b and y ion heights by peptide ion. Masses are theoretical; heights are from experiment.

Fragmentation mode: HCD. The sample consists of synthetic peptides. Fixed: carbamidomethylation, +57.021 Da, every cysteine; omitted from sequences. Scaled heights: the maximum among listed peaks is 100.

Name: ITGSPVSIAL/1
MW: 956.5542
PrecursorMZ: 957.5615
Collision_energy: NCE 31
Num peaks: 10
203.139 20 y2
215.139 28 b2
272.160 23 b3
359.193 58 b4
456.245 19 b5
555.314 49 b6
599.376 100 y6
642.346 62 b7
755.430 41 b8
826.467 19 b9

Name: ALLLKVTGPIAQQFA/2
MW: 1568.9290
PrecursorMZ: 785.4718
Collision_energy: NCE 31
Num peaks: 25
185.128 61 b2
237.123 78 y2
298.213 100 b3
365.182 37 y3
411.297 32 b4
447.295 27 b9++
493.241 12 y4
503.837 16 b10++
539.355 13 b11++
564.278 9 y5
603.384 9 b12++
638.460 69 b6
667.414 51 b13++
739.508 53 b7
740.948 15 b14++
774.414 18 y7
796.529 42 b8
831.436 28 y8
893.582 13 b9
1006.666 54 b10
1077.703 41 b11
1159.647 13 y11
1205.762 37 b12
1272.731 8 y12
1333.820 15 b13

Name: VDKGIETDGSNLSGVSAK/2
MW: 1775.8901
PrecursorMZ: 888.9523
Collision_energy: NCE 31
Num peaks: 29
147.113 26 y1
215.103 10 b2
218.150 26 y2
305.182 76 y3
343.198 25 b3
400.219 48 b4
404.250 9 y4
461.272 40 y5
513.303 42 b5
548.304 45 y6
642.346 24 b6
661.388 10 y7
687.331 7 b14++
743.393 15 b7
775.431 14 y8
781.905 71 y16++
839.418 17 y17++
858.420 22 b8
862.463 12 y9
919.484 65 y10
1034.511 39 y11
1116.517 13 b11
1135.559 64 y12
1229.601 8 b12
1264.602 100 y13
1316.633 8 b13
1373.654 12 b14
1377.686 20 y14
1434.707 52 y15

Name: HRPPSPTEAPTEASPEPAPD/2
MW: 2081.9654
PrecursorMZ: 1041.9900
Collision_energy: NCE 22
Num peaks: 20
231.098 23 y2
294.167 21 b2
399.187 27 y4
625.283 20 y6
712.315 5 y7
729.852 2 b14++
783.352 4 y8
842.900 28 b16++
891.426 4 b17++
902.448 4 b8
926.945 100 b18++
973.485 15 b9
975.471 6 b19++
1110.495 7 y11
1181.532 3 y12
1300.628 5 b12
1371.665 5 b13
1458.697 12 b14
1684.792 10 b16
1789.813 7 y18

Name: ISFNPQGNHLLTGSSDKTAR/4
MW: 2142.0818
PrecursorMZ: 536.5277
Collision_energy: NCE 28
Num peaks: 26
175.119 1 y1
201.123 14 b2
347.204 2 y3
411.209 2 y8++
461.733 4 y9++
462.235 4 b4
475.299 3 y4
486.255 3 y14+++
518.275 4 y10++
528.941 3 y15+++
561.292 100 y16+++
574.817 2 y11++
599.306 24 y17+++
599.636 20 b17+++
648.329 8 y18+++
677.340 16 y19+++
700.368 2 y13++
728.879 16 y14++
764.390 2 y7
792.908 5 y15++
821.411 5 y8
841.434 75 y16++
898.456 11 y17++
898.950 10 b17++
922.459 8 y9
1035.543 4 y10

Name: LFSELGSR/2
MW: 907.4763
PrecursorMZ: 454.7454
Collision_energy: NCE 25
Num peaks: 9
261.160 22 b2
319.172 10 y3
348.192 3 b3
398.203 3 y7++
432.257 12 y4
477.234 2 b4
561.299 8 y5
648.331 100 y6
795.400 16 y7

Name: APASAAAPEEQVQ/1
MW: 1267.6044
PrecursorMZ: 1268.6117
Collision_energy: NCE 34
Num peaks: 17
147.076 24 y1
169.097 29 b2
240.134 16 b3
246.145 21 y2
327.166 44 b4
374.203 11 y3
398.203 67 b5
469.241 100 b6
503.246 6 y4
540.278 49 b7
632.289 1 y5
729.341 76 y6
766.373 5 b9
800.378 14 y7
895.416 5 b10
1023.474 5 b11
1122.543 2 b12

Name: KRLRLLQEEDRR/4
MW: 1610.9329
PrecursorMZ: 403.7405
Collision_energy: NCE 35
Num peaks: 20
166.114 86 y2++
175.119 32 y1
223.627 100 y3++
277.698 12 b4++
285.203 2 b2
288.148 20 y4++
331.220 7 y2
334.240 2 b5++
352.670 5 y5++
390.782 10 b6++
398.287 3 b3
416.699 19 y6++
443.253 15 y10+++
454.811 15 b7++
473.241 20 y7++
479.948 7 b11+++
519.333 25 b8++
529.783 15 y8++
583.854 27 b9++
641.367 22 b10++

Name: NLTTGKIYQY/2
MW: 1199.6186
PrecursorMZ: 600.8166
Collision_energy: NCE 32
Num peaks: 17
182.081 63 y1
228.134 100 b2
310.140 20 y2
329.182 23 b3
430.230 2 b4
446.250 2 b8++
473.203 14 y3
487.251 6 b5
586.287 5 y4
615.346 7 b6
714.382 10 y5
728.430 18 b7
771.404 38 y6
872.451 52 y7
891.493 15 b8
973.499 78 y8
1019.552 4 b9

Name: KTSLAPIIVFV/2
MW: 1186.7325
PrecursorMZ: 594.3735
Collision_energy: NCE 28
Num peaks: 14
118.086 4 y1
265.155 77 y2
356.224 2 b7++
364.223 7 y3
412.766 18 b8++
430.266 6 b4
462.300 25 b9++
501.303 11 b5
535.834 5 b10++
687.444 4 y6
711.440 19 b7
824.524 65 b8
923.592 100 b9
1070.661 8 b10

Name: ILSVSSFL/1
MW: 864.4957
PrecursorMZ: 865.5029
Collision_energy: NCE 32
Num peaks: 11
227.175 100 b2
279.170 55 y2
314.207 98 b3
366.202 13 y3
413.276 11 b4
453.234 16 y4
500.308 13 b5
552.303 7 y5
587.340 4 b6
639.335 4 y6
734.408 5 b7

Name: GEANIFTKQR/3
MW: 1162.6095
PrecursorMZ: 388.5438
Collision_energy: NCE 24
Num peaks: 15
175.119 3 y1
187.071 22 b2
258.108 1 b3
266.664 3 y4++
303.178 5 y2
340.198 15 y5++
396.740 14 y6++
431.272 6 y3
453.761 17 y7++
489.280 100 y8++
495.256 1 b9++
532.320 17 y4
553.801 2 y9++
679.389 33 y5
792.473 8 y6